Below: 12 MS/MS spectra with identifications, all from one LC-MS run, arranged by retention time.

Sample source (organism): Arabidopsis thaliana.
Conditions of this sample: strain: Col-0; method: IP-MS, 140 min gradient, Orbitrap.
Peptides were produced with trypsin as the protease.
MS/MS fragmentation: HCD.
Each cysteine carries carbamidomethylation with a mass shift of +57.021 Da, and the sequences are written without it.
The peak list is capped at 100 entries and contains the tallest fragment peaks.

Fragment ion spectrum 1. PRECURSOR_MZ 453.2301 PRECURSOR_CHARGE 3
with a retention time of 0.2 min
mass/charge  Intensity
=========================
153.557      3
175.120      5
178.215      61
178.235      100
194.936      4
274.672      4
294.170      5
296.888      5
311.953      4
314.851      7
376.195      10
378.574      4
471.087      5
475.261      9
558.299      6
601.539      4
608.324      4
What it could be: {"RHISNQM[+15.9949]VSNR": 0.90}
Mods: oxidation on M7
Elemental formula: C53H92N22O18S
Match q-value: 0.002
Residues the ladder does not order: R1-H2, I3-N5, Q6-M7, S9-N10
Fragment annotation: 376.195 [y3+], 475.261 [y4+], 558.299 [y5-CH4SO+], 175.120 [y1+], 294.170 [b2+], 608.324 [b5+]

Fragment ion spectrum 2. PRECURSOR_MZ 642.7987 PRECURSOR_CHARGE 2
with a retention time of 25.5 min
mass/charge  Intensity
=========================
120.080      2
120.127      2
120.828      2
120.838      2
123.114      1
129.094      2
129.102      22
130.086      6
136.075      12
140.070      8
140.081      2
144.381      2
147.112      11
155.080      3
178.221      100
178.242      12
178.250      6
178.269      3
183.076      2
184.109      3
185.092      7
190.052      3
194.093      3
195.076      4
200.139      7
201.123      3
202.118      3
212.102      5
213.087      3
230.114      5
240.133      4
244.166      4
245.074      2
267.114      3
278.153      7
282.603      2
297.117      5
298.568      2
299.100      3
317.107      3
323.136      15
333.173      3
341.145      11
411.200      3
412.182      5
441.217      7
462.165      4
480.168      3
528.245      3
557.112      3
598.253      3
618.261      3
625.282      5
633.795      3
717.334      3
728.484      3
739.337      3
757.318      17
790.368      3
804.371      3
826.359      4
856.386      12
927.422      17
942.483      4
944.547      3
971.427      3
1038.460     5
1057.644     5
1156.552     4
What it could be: {"QTQAVDNSYMK": 0.99}
Mods: none
Elemental formula: C53H85N15O20S
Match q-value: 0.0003
Residues the ladder does not order: Q1-T2, D6-N7
Fragment annotation: 129.102 [y1-H2O+], 757.318 [y6+], 927.422 [y8+], 856.386 [y7+], 136.075 [immonium Y], 147.112 [y1+], 341.145 [b3-NH3+], 278.153 [y2+], 441.217 [y3+], 130.086 [y1-NH3+], 230.114 [b2+], 1038.460 [y9-NH3+], 212.102 [b2-H2O+], 412.182 [b4-NH3+], 826.359 [b8-H2O+], 202.118 [a2+], 633.795 [p-H2O++], 480.168 [internal DNSY], 528.245 [y4+], 739.337 [b7-H2O+], 411.200 [b4-H2O+], 299.100 [internal DNS-H2O], 317.107 [internal DNS], 213.087 [b2-NH3+]

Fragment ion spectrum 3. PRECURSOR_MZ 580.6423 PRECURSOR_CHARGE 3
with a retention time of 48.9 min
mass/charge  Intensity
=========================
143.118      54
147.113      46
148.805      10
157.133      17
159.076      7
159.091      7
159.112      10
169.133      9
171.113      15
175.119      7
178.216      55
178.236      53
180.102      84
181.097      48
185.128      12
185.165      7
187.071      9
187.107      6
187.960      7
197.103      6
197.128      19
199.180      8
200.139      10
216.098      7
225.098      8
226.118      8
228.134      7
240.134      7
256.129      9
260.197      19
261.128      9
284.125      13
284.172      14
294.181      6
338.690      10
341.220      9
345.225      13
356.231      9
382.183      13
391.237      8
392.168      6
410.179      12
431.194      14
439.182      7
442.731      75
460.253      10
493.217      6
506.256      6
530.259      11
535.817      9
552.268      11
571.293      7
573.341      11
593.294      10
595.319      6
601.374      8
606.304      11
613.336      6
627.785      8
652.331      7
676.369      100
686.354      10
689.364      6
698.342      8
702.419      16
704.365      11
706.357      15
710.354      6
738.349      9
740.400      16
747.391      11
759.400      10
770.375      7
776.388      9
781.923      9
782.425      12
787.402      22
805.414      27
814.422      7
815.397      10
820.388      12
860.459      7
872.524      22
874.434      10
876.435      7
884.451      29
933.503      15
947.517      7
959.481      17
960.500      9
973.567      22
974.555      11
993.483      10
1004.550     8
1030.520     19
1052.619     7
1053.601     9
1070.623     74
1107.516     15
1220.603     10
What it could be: {"LM[+15.9949]GQSHPTGLTNNLLK": 0.99}
Mods: oxidation on M2
Elemental formula: C74H126N22O24S
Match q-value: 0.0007
Residues the ladder does not order: L1-M2, G3-H6, G9-L10, N12-L14
Fragment annotation: 1070.623 [y10+], 147.113 [y1+], 805.414 [y15-NH3++], 973.567 [y9+], 872.524 [y8+], 197.128 [b2-CH4SO+], 260.197 [y2+], 702.419 [y6+], 740.400 [y14++], 606.304 [b6-CH4SO+], 261.128 [b2+], 1053.601 [y10-NH3+], 535.817 [y10++], 601.374 [y5+], 1052.619 [y10-H2O+]

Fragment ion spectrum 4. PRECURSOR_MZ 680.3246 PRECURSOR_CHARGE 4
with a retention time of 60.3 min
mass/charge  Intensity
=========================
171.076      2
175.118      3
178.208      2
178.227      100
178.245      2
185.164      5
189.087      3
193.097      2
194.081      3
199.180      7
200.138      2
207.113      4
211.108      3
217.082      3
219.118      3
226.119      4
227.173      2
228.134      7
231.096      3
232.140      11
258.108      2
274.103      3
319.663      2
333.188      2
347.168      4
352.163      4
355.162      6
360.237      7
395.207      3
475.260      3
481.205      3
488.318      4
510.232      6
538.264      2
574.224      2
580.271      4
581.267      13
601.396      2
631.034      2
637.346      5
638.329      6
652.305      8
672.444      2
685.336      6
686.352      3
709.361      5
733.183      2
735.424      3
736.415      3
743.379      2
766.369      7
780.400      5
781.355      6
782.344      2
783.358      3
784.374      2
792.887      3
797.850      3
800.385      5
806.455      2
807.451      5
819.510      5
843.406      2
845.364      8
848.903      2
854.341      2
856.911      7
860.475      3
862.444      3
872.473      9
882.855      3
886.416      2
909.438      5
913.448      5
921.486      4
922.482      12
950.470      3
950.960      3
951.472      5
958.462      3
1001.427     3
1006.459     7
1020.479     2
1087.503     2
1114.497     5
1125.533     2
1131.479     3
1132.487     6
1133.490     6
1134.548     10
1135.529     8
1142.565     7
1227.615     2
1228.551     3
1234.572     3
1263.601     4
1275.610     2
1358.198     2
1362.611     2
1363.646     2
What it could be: {"VQESNNFSVVDHVEPQEAAYDGRK": 0.90}
Mods: none
Elemental formula: C116H176N34O42
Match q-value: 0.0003
Residues the ladder does not order: V1-Q2, E3-F7, S8-V13, P15-Q16, G22-K24
Fragment annotation: 1134.548 [y10+], 360.237 [y3+], 228.134 [b2+], 638.329 [y5+], 709.361 [y6+], 909.438 [y8+], 780.400 [y7+], 1263.601 [y11+], 475.260 [y4+], 950.470 [y17++], 211.108 [b2-NH3+], 200.138 [a2+], 1087.503 [b10-NH3+], 848.903 [y15-NH3++], 1020.479 [y9-NH3+], 319.663 [y5++]

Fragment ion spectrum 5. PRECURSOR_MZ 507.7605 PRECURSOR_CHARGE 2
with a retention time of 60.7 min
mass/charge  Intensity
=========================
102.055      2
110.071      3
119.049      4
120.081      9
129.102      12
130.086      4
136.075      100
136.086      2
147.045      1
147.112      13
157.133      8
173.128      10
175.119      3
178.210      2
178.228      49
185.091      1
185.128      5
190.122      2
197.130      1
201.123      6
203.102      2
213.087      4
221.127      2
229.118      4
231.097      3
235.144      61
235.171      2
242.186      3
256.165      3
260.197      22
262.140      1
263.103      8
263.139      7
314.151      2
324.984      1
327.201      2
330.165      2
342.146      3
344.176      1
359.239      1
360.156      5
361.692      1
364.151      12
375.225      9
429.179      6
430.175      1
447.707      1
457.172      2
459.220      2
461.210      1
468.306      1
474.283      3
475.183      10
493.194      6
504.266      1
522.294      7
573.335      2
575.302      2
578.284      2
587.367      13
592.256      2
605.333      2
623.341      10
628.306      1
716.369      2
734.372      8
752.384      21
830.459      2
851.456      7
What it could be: {"YVETFDLK": 0.99}
Mods: none
Elemental formula: C48H71N9O15
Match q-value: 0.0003
Residues the ladder does not order: none
Fragment annotation: 136.075 [immonium Y], 235.144 [a2+], 260.197 [y2+], 752.384 [y6+], 147.112 [y1+], 364.151 [internal TFD], 129.102 [y1-H2O+], 623.341 [y5+], 375.225 [y3+], 120.081 [immonium F], 734.372 [y6-H2O+], 263.103 [internal FD], 851.456 [y7+], 263.139 [b2+], 522.294 [y4+], 201.123 [internal VE-CO], 493.194 [internal ETFD], 229.118 [internal VE], 130.086 [y1-NH3+], 213.087 [internal ET-H2O], 231.097 [internal ET], 242.186 [y2-H2O+], 605.333 [y5-H2O+], 102.055 [immonium E], 330.165 [internal VET], 203.102 [internal ET-CO]

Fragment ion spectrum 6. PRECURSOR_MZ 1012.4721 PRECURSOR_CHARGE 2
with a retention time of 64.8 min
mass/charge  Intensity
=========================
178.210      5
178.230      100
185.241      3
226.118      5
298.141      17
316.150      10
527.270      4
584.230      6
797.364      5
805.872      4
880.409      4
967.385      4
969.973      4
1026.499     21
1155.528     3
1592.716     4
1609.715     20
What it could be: {"DSIVPENNEPTSDVWGHK": 0.90}
Mods: none
Elemental formula: C87H130N24O32
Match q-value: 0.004
Residues the ladder does not order: D1-I3, P5-N8, P10-V14, W15-K18
Fragment annotation: 1026.499 [y9+], 1609.715 [y14+], 298.141 [b3-H2O+], 316.150 [b3+], 584.230 [internal PENNE], 527.270 [y4+], 1592.716 [y14-NH3+], 1155.528 [y10+]

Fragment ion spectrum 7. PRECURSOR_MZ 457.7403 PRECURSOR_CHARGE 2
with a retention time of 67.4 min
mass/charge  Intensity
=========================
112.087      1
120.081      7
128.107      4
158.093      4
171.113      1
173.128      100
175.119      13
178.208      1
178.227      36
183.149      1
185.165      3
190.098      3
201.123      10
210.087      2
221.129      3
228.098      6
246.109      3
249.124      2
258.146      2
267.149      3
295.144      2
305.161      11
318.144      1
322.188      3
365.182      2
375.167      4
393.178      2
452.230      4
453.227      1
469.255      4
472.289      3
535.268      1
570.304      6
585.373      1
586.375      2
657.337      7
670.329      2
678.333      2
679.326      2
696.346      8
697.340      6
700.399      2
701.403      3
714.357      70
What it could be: {"SLGSTFFR": 0.99}
Mods: none
Elemental formula: C42H63N11O12
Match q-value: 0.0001
Residues the ladder does not order: S1-L2
Fragment annotation: 173.128 [a2+], 714.357 [y6+], 175.119 [y1+], 305.161 [y2-NH3+], 201.123 [b2+], 696.346 [y6-H2O+], 120.081 [immonium F], 657.337 [y5+], 228.098 [internal GST-H2O], 570.304 [y4+], 469.255 [y3+], 158.093 [y1-NH3+], 452.230 [y3-NH3+], 322.188 [y2+], 221.129 [internal TF-CO], 246.109 [internal GST], 267.149 [internal FF-CO], 393.178 [internal GSTF], 258.146 [b3+], 249.124 [internal TF], 295.144 [internal FF], 112.087 [immonium R-NH3], 171.113 [internal LG]

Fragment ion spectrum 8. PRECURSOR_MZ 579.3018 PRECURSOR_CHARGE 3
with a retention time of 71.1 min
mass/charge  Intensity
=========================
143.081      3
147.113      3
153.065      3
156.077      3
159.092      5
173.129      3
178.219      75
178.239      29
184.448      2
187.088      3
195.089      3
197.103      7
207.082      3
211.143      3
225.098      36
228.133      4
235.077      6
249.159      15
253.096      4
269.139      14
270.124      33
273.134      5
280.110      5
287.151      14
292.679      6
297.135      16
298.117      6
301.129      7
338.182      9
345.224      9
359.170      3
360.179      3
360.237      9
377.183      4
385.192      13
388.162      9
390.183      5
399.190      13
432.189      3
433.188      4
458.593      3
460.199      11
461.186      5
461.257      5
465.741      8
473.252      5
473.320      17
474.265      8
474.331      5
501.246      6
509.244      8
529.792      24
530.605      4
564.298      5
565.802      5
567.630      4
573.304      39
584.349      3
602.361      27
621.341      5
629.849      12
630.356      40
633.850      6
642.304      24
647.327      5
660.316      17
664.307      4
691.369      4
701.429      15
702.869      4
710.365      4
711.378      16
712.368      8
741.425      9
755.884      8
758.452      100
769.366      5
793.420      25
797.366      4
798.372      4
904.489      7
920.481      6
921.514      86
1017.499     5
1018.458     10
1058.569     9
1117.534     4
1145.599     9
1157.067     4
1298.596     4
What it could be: {"QWYLSHYGVELGRK": 0.99}
Mods: none
Elemental formula: C81H118N22O21
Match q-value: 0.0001
Residues the ladder does not order: Q1-W2, G12-R13
Fragment annotation: 758.452 [y7+], 921.514 [y8+], 573.304 [y10++], 225.098 [internal SH], 602.361 [y5+], 529.792 [y9++], 473.320 [y4+], 660.316 [b5-H2O+], 297.135 [b2-H2O+], 711.378 [y12++], 701.429 [y6+], 287.151 [a2+], 399.190 [b6-H2O++], 629.849 [y11++], 460.199 [b3-H2O+], 1018.458 [b8-NH3+], 1145.599 [y10+], 388.162 [internal SHY], 360.237 [y3+], 1058.569 [y9+], 741.425 [y7-NH3+], 338.182 [internal LSH], 301.129 [internal HY], 904.489 [y8-NH3+], 197.103 [internal SH-CO], 292.679 [y5-H2O++], 298.117 [b2-NH3+], 501.246 [internal YLSH], 461.186 [b3-NH3+], 273.134 [internal HY-CO], 461.257 [y8++], 621.341 [y11-NH3++], 564.298 [y10-H2O++], 159.092 [immonium W], 798.372 [b6-H2O+ iso1], 797.366 [b6-H2O+], 702.869 [y12-NH3++], 584.349 [y5-H2O+], 147.113 [y1+]

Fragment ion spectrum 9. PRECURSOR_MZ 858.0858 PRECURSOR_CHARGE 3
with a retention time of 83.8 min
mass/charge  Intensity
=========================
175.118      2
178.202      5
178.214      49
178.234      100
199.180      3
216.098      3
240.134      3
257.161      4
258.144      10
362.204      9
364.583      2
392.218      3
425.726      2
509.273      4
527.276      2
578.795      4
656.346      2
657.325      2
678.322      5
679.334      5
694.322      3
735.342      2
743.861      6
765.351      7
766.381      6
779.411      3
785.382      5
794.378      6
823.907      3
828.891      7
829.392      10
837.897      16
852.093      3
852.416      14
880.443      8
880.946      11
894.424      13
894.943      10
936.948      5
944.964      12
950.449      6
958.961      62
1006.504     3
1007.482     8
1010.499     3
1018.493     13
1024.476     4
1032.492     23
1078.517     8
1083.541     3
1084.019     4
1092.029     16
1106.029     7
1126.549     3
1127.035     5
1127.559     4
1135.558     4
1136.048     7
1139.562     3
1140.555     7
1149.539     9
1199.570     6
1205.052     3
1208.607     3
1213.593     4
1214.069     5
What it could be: {"RNENIRPFESGGETSLEFFSQK": 0.99}
Mods: none
Elemental formula: C112H170N32O38
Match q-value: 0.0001
Residues the ladder does not order: R1-R6, P7-E9, S10-G12
Fragment annotation: 958.961 [b17++], 1032.492 [b18++], 837.897 [b15++], 852.416 [p-NH3+++], 894.424 [b16++], 258.144 [y2-NH3+], 829.392 [b15-NH3++], 362.204 [y3+], 1149.539 [b20++], 880.443 [y7-H2O+], 1078.517 [y19-NH3++], 1106.029 [b19++], 828.891 [b15-H2O++], 1140.555 [b20-H2O++], 1199.570 [y21-H2O++], 743.861 [b13++], 794.378 [b14++], 950.449 [b17-NH3++], 679.334 [b12++], 785.382 [y6+], 509.273 [y4+], 578.795 [b9++], 257.161 [y2-H2O+], 1213.593 [b21++], 216.098 [internal SQ], 1205.052 [b21-NH3++], 1139.562 [b9-NH3+], 852.093 [p-H2O+++], 392.218 [b6++], 1010.499 [b8-NH3+], 656.346 [y5+], 735.342 [b13-NH3++]

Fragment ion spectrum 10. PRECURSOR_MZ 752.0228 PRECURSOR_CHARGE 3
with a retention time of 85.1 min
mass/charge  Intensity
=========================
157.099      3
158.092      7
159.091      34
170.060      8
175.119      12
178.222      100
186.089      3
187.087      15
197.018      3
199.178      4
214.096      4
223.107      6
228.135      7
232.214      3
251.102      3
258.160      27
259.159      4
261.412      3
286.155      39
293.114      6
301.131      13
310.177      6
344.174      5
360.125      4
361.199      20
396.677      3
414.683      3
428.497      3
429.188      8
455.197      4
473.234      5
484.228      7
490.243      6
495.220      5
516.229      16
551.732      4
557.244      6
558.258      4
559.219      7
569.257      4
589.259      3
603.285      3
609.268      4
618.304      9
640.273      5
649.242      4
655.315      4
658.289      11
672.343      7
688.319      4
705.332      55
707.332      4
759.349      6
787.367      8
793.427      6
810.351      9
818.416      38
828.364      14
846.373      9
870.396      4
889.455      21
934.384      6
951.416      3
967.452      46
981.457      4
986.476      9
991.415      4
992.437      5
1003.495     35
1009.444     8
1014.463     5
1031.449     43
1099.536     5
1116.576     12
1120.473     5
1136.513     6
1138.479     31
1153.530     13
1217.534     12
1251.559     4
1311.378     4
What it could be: {"YHQQTTSYELNALSQEWR": 0.99}
Mods: none
Elemental formula: C99H144N28O33
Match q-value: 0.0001
Residues the ladder does not order: Y1-H2
Fragment annotation: 705.332 [y5+], 818.416 [y6+], 1003.495 [y8+], 159.091 [immonium W], 1138.479 [b9+], 889.455 [y7+], 361.199 [y2+], 828.364 [b7-H2O+], 301.131 [b2+], 1116.576 [y9+], 175.119 [y1+], 658.289 [b5+], 846.373 [b7+], 986.476 [y8-NH3+], 618.304 [y4+], 1009.444 [b8+], 429.188 [b3+], 228.135 [internal LN], 158.092 [y1-NH3+], 557.244 [b4+], 293.114 [internal YE], 490.243 [y3+], 223.107 [internal SY-CO], 759.349 [b6+], 344.174 [y2-NH3+], 1120.473 [b9-H2O+], 991.415 [b8-H2O+], 1251.559 [b10+], 414.683 [b7-H2O++], 251.102 [internal SY], 186.089 [internal NA]

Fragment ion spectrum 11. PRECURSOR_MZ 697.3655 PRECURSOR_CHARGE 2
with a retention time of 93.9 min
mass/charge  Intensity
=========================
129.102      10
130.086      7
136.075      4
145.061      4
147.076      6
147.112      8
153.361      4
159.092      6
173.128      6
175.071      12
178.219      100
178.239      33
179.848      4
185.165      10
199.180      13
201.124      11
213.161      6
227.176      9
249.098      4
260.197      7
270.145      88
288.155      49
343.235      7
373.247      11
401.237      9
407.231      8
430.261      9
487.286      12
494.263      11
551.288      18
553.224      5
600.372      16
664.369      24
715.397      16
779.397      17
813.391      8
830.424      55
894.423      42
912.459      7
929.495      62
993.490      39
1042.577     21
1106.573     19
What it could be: {"SSLLVDDLGSM[+15.9949]LK": 0.99}
Mods: oxidation on M11
Elemental formula: C59H104N14O22S
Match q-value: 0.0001
Residues the ladder does not order: none
Fragment annotation: 270.145 [b3-H2O+], 929.495 [y9-CH4SO+], 830.424 [y8-CH4SO+], 288.155 [b3+], 894.423 [y8+], 993.490 [y9+], 664.369 [y6+], 1042.577 [y10-CH4SO+], 1106.573 [y10+], 551.288 [y5+], 779.397 [y7+], 715.397 [y7-CH4SO+], 600.372 [y6-CH4SO+], 199.180 [internal LL-CO], 487.286 [y5-CH4SO+], 175.071 [b2+], 373.247 [a4+], 201.124 [internal SL], 494.263 [y4+], 129.102 [y1-H2O+], 185.165 [internal LV-CO], 227.176 [internal LL], 401.237 [b4+], 147.112 [y1+], 407.231 [y3+], 343.235 [y3-CH4SO+], 130.086 [y1-NH3+], 260.197 [y2+], 147.076 [a2+], 213.161 [internal LV], 173.128 [internal SL-CO], 145.061 [internal GS]

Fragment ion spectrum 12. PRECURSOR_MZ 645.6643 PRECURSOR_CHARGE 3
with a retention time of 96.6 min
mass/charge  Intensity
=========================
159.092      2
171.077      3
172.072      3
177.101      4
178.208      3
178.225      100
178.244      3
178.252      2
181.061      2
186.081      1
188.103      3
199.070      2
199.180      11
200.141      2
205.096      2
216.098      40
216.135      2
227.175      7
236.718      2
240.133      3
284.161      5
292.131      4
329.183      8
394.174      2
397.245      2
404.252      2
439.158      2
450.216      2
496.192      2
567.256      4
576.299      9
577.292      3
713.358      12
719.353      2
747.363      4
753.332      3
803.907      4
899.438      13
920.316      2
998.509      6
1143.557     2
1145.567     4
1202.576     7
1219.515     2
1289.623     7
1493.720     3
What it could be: {"TNILGFSGFVWHGDEKK": 0.99}
Mods: none
Elemental formula: C90H131N23O25
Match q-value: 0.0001
Residues the ladder does not order: T1-N2, G5-F6, S7-G8, G13-D14, E15-K17
Fragment annotation: 216.098 [b2+], 899.438 [y7+], 713.358 [y6+], 199.180 [internal IL-CO], 576.299 [y5+], 329.183 [b3+], 227.175 [internal IL], 1289.623 [y11+], 998.509 [y8+], 803.907 [y14++], 747.363 [y13++], 1145.567 [y9+], 177.101 [internal GF-CO], 292.131 [internal GFS], 188.103 [a2+], 1493.720 [y13+], 439.158 [internal HGDE], 404.252 [y3+], 205.096 [internal GF], 159.092 [immonium W], 199.070 [b2-NH3+], 450.216 [y7++], 496.192 [internal WHGD]